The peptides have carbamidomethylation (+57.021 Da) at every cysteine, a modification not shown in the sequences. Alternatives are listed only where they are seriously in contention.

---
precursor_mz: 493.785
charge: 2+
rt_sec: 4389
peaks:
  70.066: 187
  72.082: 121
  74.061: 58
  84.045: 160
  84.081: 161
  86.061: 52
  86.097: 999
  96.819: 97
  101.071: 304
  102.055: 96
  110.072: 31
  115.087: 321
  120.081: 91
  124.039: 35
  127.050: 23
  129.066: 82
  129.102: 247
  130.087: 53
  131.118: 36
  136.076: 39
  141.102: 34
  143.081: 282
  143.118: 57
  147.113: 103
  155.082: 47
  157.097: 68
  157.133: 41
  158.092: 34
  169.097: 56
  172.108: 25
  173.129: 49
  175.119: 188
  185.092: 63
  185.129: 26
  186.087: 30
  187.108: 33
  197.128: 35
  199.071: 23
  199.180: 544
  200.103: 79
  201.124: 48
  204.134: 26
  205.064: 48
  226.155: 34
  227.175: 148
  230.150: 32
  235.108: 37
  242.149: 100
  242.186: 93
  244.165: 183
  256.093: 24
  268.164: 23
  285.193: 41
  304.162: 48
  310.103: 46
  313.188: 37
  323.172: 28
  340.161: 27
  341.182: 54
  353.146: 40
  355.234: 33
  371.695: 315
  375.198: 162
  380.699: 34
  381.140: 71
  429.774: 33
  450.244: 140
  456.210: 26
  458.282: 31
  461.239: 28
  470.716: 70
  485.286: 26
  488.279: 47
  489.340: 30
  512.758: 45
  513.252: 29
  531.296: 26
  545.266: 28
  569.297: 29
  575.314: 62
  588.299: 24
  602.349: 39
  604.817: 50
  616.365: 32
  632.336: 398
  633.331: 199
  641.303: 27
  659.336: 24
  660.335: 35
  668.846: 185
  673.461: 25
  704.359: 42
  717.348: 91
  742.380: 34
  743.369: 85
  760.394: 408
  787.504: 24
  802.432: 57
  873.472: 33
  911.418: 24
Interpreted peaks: immonium E-H2O (84.045), immonium L/I (86.097), immonium Q (101.071), immonium E (102.055), y1-NH3+ (158.092), y1+ (175.119), a2+ (199.180), b2+ (227.175), y2+ (304.162), b3+ (355.234), y7-H2O++ (371.695), y3+ (375.198), y7++ (380.699), y4+ (488.279), y5+ (575.314), y6+ (632.336), y7-H2O+ (742.380), y7-NH3+ (743.369), y7+ (760.394), y8+ (873.472)
Best match: LLQGSIAER (secure, 99%)
PTMs: none; Molecular formula: C42H75N13O14; Calculated mass: 985.5556 Da; Intensity explained: 45%; Cleavages seen: 8 of 8; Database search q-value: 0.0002; Neutral mass: 985.555 Da

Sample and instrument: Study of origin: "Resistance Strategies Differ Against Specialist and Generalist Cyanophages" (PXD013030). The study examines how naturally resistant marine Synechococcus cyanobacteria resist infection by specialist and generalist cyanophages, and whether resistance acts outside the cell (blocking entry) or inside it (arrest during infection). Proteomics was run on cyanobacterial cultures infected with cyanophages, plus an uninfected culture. Sample conditions: organism: Synechococcus; treatment: uninfected. Proteins were cut into peptides with trypsin. The measurements used Q Exactive as the mass spectrometer and HCD for fragmentation.